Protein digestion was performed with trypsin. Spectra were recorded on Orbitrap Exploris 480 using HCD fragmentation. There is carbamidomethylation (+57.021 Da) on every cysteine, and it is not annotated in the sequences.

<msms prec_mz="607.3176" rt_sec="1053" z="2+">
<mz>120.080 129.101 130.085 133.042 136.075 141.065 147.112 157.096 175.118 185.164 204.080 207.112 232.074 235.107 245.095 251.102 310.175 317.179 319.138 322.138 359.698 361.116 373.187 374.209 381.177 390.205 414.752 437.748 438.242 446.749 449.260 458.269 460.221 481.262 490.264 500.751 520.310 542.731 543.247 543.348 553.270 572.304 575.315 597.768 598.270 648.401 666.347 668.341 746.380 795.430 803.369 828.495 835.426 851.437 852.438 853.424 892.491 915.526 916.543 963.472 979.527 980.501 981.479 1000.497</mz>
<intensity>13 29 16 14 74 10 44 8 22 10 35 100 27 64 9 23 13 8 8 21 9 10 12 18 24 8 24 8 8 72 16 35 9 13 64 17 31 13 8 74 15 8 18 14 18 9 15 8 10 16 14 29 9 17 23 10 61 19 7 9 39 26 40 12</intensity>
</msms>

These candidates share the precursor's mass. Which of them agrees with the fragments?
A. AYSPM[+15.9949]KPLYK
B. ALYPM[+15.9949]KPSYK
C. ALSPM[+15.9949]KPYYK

It's A: AYSPM[+15.9949]KPLYK.

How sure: 99%
Explained peaks: 207.112 a2, 136.075 Imm-Y, 446.749 y7 2+, 490.264 y8 2+, 235.107 b2, 892.491 y7, 147.112 y1, 979.527 y8, 458.269 y8-CH4SO 2+, 520.310 y4, 828.495 y7-CH4SO, 129.101 y1-H2O, 414.752 y7-CH4SO 2+, 251.102 internal-YS, 322.138 b3, 915.526 y8-CH4SO, 575.315 p-CH4SO 2+, 130.085 y1-NH3, 481.262 y8-H2O 2+, 310.175 y2, 373.187 internal-PM[+15.9949]K, 648.401 y5, 245.095 internal-PM[+15.9949], 460.221 internal-SPM[+15.9949]K